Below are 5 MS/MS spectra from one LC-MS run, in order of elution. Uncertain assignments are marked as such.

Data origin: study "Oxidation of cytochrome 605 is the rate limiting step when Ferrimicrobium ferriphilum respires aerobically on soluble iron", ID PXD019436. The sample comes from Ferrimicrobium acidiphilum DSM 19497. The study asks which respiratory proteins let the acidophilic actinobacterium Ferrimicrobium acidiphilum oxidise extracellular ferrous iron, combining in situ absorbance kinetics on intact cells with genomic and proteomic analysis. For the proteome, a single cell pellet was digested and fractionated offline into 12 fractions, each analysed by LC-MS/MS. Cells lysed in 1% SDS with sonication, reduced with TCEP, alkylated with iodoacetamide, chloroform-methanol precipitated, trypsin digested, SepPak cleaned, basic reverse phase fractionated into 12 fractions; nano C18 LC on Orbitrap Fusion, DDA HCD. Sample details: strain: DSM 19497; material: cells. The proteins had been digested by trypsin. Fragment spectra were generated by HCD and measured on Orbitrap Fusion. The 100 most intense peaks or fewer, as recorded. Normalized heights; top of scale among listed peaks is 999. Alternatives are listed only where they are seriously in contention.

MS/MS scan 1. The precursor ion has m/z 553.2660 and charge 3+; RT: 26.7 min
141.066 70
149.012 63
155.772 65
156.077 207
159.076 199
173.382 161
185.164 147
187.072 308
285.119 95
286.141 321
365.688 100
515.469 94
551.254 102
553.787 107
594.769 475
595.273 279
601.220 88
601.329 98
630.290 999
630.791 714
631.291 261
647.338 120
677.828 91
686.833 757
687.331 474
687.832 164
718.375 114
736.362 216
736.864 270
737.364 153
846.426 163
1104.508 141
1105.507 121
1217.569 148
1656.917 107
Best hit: GEVIASTFDRPAEEH
Posterior probability: 99%
Bond coverage: 7 of 14
Residues the ladder does not order: G1-E2, T7-E13
Assigned peaks: y1 at 156.077, a2 at 159.076, b2 at 187.072, y2 at 285.119, b3 at 286.141, y9²⁺ at 551.254, y10²⁺ at 594.769, y10²⁺+i at 595.273, y11²⁺ at 630.290, y11²⁺+i at 630.791, y11²⁺+2i at 631.291, y12-H2O²⁺ at 677.828, y12²⁺ at 686.833, y12²⁺+i at 687.331, y12²⁺+2i at 687.832, y13²⁺ at 736.362, y13²⁺+i at 736.864, y13²⁺+2i at 737.364

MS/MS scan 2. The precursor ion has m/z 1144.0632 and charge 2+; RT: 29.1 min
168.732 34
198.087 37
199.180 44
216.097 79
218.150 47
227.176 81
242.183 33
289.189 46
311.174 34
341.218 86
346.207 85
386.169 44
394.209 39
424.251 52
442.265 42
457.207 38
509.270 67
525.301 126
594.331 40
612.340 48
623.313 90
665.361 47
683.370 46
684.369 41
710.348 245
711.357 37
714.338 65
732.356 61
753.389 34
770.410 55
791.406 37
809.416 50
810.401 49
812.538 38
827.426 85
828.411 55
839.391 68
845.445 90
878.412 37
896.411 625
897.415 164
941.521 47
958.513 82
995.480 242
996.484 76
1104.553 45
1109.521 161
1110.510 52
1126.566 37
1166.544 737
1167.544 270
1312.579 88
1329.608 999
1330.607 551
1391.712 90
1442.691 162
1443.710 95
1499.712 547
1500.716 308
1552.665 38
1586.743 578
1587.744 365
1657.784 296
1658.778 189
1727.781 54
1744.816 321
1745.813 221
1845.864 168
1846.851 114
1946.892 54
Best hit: IINTTSASGIYGNVGQ[+0.9840]SNYGAAK
Posterior probability: 99%
Bond coverage: 20 of 22
Residues the ladder does not order: A22-K23
Assigned peaks: internal NT-H2O at 198.087, a2 at 199.180, internal NT at 216.097, y2 at 218.150, b2 at 227.176, y3 at 289.189, b3 at 341.218, y4 at 346.207, b4-H2O at 424.251, b4 at 442.265, y5 at 509.270, b5-H2O at 525.301, b6-H2O at 612.340, y6 at 623.313, b7-H2O at 683.370, b7-H2O+i at 684.369, y7 at 710.348, y7+i at 711.357, b8-H2O at 770.410, b9-H2O at 827.426, b9-NH3 at 828.411, y8 at 839.391, y9 at 896.411, y9+i at 897.415, b10 at 958.513, y10 at 995.480, y10+i at 996.484, b11-NH3 at 1104.553, y11 at 1109.521, y12 at 1166.544, y12+i at 1167.544, y13-NH3 at 1312.579, y13 at 1329.608, y13+i at 1330.607, b14 at 1391.712, y14 at 1442.691, y15 at 1499.712, y15+i at 1500.716, y16 at 1586.743, y16+i at 1587.744, y17 at 1657.784, y17+i at 1658.778, y18-NH3 at 1727.781, y18 at 1744.816, y18+i at 1745.813, y19 at 1845.864

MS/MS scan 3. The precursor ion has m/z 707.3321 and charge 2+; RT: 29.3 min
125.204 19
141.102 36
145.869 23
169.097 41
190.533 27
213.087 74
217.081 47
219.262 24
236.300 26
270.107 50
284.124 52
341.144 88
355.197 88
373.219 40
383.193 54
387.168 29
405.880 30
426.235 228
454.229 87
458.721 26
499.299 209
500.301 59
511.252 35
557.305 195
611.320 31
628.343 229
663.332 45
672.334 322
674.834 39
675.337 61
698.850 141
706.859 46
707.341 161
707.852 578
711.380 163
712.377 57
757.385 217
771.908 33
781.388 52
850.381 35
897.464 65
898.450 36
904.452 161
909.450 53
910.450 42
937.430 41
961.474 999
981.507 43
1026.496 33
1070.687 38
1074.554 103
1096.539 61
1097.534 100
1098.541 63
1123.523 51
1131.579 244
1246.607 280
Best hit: M[+15.9949]PAAEWPDPVQR as its M+1 isotope
Posterior probability: 65%
Other contenders: anything else [35%]
Assigned peaks: b4 at 387.168, y4 at 499.299, y4+i at 500.301, precursor-CH4SO²⁺ at 674.834, precursor-CH4SO²⁺+i at 675.337, y6 at 711.380, y7 at 897.464, y8 at 1026.496, y9 at 1097.534, y9+i at 1098.541

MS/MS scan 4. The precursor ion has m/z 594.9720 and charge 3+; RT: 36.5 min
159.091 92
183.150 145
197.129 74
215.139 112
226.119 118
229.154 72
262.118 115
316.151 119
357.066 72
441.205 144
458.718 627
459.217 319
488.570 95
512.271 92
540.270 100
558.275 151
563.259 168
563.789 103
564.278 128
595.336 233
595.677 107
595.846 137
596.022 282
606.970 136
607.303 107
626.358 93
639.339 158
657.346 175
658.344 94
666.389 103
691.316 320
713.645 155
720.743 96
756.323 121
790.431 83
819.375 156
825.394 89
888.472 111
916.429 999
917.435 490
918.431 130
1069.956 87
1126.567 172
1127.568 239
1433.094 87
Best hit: ELTDVVPLPQQSWDR
Posterior probability: 90%
Bond coverage: 6 of 14
Residues the ladder does not order: E1-V5, P7-L8, S12-R15
Assigned peaks: imm W at 159.091, internal VP at 197.129, a2 at 215.139, internal PQ at 226.119, internal TDV at 316.151, y7²⁺ at 458.718, y7²⁺+i at 459.217, b5-H2O at 540.270, b5 at 558.275, y4 at 563.259, y9²⁺ at 563.789, b6-H2O at 639.339, b6 at 657.346, b6+i at 658.344, y5 at 691.316, y6 at 819.375, y7 at 916.429, y7+i at 917.435, y7+2i at 918.431, y9 at 1126.567, y9+i at 1127.568

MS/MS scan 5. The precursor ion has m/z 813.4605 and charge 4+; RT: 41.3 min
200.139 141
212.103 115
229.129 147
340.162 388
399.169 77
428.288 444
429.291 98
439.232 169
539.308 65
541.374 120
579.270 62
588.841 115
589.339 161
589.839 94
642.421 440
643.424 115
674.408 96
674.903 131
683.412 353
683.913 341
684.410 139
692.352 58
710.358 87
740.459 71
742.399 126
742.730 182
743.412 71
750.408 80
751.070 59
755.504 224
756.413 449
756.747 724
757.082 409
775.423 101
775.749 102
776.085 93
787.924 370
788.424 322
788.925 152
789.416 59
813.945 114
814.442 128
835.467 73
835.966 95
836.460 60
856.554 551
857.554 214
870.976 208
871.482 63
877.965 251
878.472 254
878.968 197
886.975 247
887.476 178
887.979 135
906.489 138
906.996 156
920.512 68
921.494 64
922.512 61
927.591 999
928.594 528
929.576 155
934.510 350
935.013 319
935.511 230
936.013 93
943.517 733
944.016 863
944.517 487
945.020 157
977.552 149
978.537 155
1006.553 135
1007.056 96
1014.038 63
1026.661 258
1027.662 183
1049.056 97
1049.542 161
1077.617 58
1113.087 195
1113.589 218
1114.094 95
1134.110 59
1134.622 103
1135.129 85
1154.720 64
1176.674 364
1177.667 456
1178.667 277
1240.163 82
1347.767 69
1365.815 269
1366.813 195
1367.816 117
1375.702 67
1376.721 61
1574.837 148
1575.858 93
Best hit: AKPITNTTHLVPWN[+0.9840]PTLPNQVATITIPALK
Posterior probability: 55%
Other contenders: AKPITN[+0.9840]TTHLVPWNPTLPNQVATITIPALK [15%]; anything else [30%]
Same sequence; the site is what is uncertain.
Assigned peaks (first sequence): b2 at 200.139, internal PN at 212.103, internal TTH at 340.162, internal PWN[+0.9840] at 399.169, y4 at 428.288, y4+i at 429.291, internal PNQV at 439.232, b10²⁺ at 539.308, y5 at 541.374, b11²⁺ at 588.841, b11²⁺+i at 589.339, b11²⁺+2i at 589.839, y6 at 642.421, y6+i at 643.424, y13-H2O²⁺ at 674.408, y13-NH3²⁺ at 674.903, y13²⁺ at 683.412, y13²⁺+i at 683.913, y13²⁺+2i at 684.410, internal PWN[+0.9840]PTL at 710.358, b20³⁺ at 742.399, b20³⁺+i at 742.730, y7 at 755.504, b21³⁺ at 775.423, b14²⁺ at 787.924, b14²⁺+i at 788.424, b14²⁺+2i at 788.925, y8 at 856.554, y8+i at 857.554, b16-H2O²⁺ at 877.965, b16-H2O²⁺+i at 878.472, b16-H2O²⁺+2i at 878.968, b16²⁺ at 886.975, b16²⁺+i at 887.476, b16²⁺+2i at 887.979, y9 at 927.591, y9+i at 928.594, b17-H2O²⁺ at 934.510, b17-H2O²⁺+i at 935.013, b17-H2O²⁺+2i at 935.511, b17-H2O²⁺+3i at 936.013, b17²⁺ at 943.517, b17²⁺+i at 944.016, b17²⁺+2i at 944.517, b17²⁺+3i at 945.020, y10 at 1026.661, y10+i at 1027.662, b19²⁺ at 1049.056, b10 at 1077.617, b20²⁺ at 1113.087, b20²⁺+i at 1113.589, b20²⁺+2i at 1114.094, y11 at 1154.720, b11 at 1176.674, b11+i at 1177.667, b11+2i at 1178.667, b23-NH3²⁺ at 1240.163, y13 at 1365.815, y13+i at 1366.813, y13+2i at 1367.816, b14 at 1574.837